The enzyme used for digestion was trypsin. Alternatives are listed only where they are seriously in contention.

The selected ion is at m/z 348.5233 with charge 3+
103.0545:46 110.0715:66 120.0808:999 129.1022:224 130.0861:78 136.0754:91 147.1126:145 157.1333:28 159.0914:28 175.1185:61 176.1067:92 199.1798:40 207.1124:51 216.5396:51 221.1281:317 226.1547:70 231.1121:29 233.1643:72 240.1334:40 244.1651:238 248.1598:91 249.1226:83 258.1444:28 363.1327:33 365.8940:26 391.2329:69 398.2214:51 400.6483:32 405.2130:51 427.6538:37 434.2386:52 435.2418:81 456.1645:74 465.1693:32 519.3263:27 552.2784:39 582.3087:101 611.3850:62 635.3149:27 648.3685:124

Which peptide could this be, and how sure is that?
{"FTFEKFPK": 0.99}

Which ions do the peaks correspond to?
immonium F 120.0808, y1-H2O 129.1022, y1-NH3 130.0861, y1 147.1126, a2 221.1281, y2-H2O 226.1547, b2-H2O 231.1121, int EK-H2O 240.1334, y2 244.1651, b2 249.1226, int EK 258.1444, y3 391.2329, y6++ 398.2214, int FEK 405.2130, y4 519.3263, int FEKF 552.2784, b5-H2O 635.3149, y5 648.3685

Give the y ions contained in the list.
y1, y2, y3, y4, y5 and y6.

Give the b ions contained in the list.
b2.